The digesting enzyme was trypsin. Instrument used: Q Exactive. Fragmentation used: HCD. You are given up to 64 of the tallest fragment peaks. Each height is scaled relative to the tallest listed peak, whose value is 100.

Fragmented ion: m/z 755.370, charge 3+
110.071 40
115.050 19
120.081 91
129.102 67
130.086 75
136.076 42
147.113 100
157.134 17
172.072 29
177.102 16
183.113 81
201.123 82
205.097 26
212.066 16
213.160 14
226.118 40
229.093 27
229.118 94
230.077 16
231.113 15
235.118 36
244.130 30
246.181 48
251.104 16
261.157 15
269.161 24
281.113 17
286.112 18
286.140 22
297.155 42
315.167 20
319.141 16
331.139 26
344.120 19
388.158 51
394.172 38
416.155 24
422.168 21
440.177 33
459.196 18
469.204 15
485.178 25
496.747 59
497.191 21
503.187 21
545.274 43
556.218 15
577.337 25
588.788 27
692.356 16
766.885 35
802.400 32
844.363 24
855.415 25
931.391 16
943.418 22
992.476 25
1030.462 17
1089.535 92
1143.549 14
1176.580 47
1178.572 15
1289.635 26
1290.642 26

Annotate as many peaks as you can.
110.071 H immonium, 115.050 int GG, 120.081 F immonium, 129.102 y1-H2O+, 130.086 y1-NH3+, 136.076 Y immonium, 147.113 y1+, 172.072 int GN, 177.102 int GF-CO, 201.123 a2+, 205.097 int GF, 213.160 int VI, 226.118 int GSV-H2O, 229.093 int GGN, 229.118 b2+, 230.077 int DGG, 235.118 int PH, 244.130 int GSV, 246.181 y2+, 286.112 int GGNG, 286.140 b3+, 315.167 int AGSV, 319.141 int NGF, 344.120 int DGGN, 416.155 int HYD, 440.177 b5-NH3+, 496.747 y8++, 497.191 b6-NH3+, 503.187 int HYDS, 545.274 y9++, 577.337 y5+, 588.788 y10++, 692.356 y6+, 766.885 y14++, 802.400 y15++, 855.415 y7+, 992.476 y8+, 1089.535 y9+, 1176.580 y10+, 1289.635 y11+, 1290.642 y11+ isotope

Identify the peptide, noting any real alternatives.
LDGGNGFAGSVISPHYDSMLVK
Match confidence: near certain
Not ruled out: none

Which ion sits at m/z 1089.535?
The ion at m/z 1089.535 is y9+, corresponding to the last 9 residues (PHYDSMLVK), charge 1+.

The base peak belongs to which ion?
Peak m/z 147.113 -> y1+: the last residue (K), charge 1+.